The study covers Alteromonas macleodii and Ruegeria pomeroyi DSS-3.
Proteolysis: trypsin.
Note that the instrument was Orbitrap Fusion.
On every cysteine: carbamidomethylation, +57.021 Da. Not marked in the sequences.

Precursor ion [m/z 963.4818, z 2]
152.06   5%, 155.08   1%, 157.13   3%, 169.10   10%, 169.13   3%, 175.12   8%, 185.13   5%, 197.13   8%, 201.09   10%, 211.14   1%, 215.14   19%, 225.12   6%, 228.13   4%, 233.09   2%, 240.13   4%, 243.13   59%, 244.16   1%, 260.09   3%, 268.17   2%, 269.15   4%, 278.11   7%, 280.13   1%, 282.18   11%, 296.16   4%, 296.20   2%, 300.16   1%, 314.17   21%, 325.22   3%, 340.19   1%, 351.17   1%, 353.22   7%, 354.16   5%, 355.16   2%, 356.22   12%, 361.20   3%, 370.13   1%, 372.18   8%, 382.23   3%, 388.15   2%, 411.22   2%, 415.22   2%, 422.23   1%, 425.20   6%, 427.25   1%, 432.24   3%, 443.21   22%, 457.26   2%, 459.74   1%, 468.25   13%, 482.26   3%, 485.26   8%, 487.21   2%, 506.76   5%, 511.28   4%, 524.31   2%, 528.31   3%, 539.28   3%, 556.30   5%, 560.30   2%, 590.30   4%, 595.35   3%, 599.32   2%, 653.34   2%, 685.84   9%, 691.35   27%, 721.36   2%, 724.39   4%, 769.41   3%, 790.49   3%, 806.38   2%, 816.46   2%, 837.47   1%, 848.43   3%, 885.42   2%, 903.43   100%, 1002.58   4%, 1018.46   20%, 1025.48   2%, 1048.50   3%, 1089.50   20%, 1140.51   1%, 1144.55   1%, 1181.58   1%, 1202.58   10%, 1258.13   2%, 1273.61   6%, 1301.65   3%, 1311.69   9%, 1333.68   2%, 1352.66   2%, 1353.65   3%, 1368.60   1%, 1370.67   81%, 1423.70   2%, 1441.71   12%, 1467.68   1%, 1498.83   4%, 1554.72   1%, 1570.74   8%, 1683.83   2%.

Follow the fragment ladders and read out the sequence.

Precursor record: m/z 963.4818 | charge 2+ | neutral mass 1924.949 Da.

Starting from water plus a proton (19.018), the y series reads from the C-terminus:
y1 175.12: +156.10 = R
y2 361.20: +186.08 = W
y3 432.24: +71.04 = A
y5 590.30: +158.06 = a gap that could be A + S, or G + T
y6 691.35: +101.05 = T
y7 806.38: +115.03 = D
y8 903.43: +97.05 = P
y9 1018.46: +115.03 = D
y10 1089.50: +71.04 = A
y11 1202.58: +113.08 = L/I
y12 1273.61: +71.03 = A
y13 1370.67: +97.06 = P
y14 1441.71: +71.04 = A
y15 1570.74: +129.03 = E
y16 1683.83: +113.09 = L/I
From the end of the y ladder to the whole peptide (MH+): 242.13 = a gap that could be E + L/I, or K + N

The b series goes from the N-terminus, and its starting value is a proton (1.007):
b2 243.13: +242.12 = a gap that could be E + L/I, or K + N
b3 356.22: +113.09 = L/I
b4 485.26: +129.04 = E
b5 556.30: +71.04 = A
b7 724.39: +168.09 = a gap that could be A + P
b8 837.47: +113.08 = L/I

Combined: (242.12 Da)LEAPALADPDT(158.06 Da)AWR. These steps give only the mass of each gap. Any L could be I.

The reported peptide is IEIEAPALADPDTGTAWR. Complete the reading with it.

Gap 242.12 -> IE (242.127)
Gap 158.06 -> GT (158.069)
Whole peptide: calculated 1924.953 Da, measured 1924.949.

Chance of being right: 99%
Assigned peaks: 157.13 (int. AL-CO), 169.10 (int. AP), 175.12 (y1), 185.13 (int. AL), 201.09 (int. EA), 215.14 (a2), 225.12 (b2-H2O), 240.13 (int. APA), 243.13 (b2), 282.18 (int. PAL), 296.16 (int. IEA-H2O), 300.16 (int. LAD), 314.17 (int. IEA), 353.22 (int. APAL), 354.16 (int. EIE-H2O), 356.22 (b3), 361.20 (y2), 372.18 (int. EIE), 411.22 (int. IEAP), 432.24 (y3), 443.21 (int. EIEA), 457.26 (a4), 468.25 (int. PALAD), 485.26 (b4), 528.31 (a5), 556.30 (b5), 590.30 (y5), 685.84 (y13 2+), 691.35 (y6), 721.36 (y14 2+), 724.39 (b7), 806.38 (y7), 837.47 (b8), 885.42 (y8-H2O), 903.43 (y8), 1018.46 (y9), 1089.50 (y10), 1202.58 (y11), 1273.61 (y12), 1352.66 (y13-H2O), 1353.65 (y13-NH3), 1370.67 (y13), 1423.70 (y14-H2O), 1441.71 (y14), 1570.74 (y15), 1683.83 (y16)